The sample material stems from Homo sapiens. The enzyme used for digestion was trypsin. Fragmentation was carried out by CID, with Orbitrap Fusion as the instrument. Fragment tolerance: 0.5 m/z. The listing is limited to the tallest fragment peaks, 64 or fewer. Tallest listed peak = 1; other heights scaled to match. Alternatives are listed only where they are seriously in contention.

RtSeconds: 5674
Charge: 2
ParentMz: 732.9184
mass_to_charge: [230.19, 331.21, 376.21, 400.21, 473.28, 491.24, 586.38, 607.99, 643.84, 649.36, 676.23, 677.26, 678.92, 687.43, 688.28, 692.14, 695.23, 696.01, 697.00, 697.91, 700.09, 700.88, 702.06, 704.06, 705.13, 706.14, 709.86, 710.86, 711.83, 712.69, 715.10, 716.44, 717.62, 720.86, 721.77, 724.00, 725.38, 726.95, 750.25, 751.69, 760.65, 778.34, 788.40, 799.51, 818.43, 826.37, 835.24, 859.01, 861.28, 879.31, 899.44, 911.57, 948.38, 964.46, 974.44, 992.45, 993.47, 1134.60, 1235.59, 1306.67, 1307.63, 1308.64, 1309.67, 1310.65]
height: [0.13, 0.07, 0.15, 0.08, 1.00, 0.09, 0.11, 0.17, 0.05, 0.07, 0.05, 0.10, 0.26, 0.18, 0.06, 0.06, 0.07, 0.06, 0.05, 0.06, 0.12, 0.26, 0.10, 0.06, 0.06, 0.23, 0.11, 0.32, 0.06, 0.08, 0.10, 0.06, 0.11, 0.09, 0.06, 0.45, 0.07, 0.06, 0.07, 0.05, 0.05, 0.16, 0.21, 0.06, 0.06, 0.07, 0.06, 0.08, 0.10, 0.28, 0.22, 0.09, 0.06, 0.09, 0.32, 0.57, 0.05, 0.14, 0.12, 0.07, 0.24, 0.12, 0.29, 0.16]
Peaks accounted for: y_2 at 473.28; b_6 at 992.45; precursor-H2O 2+ at 724.00; y_6 at 974.44; b_5 at 879.31; y_5 at 788.40; y_4 at 687.43; b_4 at 778.34; y_1 at 376.21; y_7 at 1134.60; y_3 at 586.38; b_3 at 677.26; b_5-H2O at 861.28; b_2 at 491.24; a_6 at 964.46; b_1 at 331.21; a_4 at 750.25; a_3 at 649.36; y_4 iso1 at 688.28; b_6 iso1 at 993.47
Potential peptides:
1. [TMT6plex]-TC[Carbamidomethyl]WTTLPK[TMT6plex] [confident]
Formula: C61[13C]8H111N13[15N]2O17S | Mass error: +0.7 ppm | Share of listed intensity explained: 47% | Bond coverage: 7 of 7 | Precursor neutral mass: 1463.822 Da | Residues the ladder does not order: none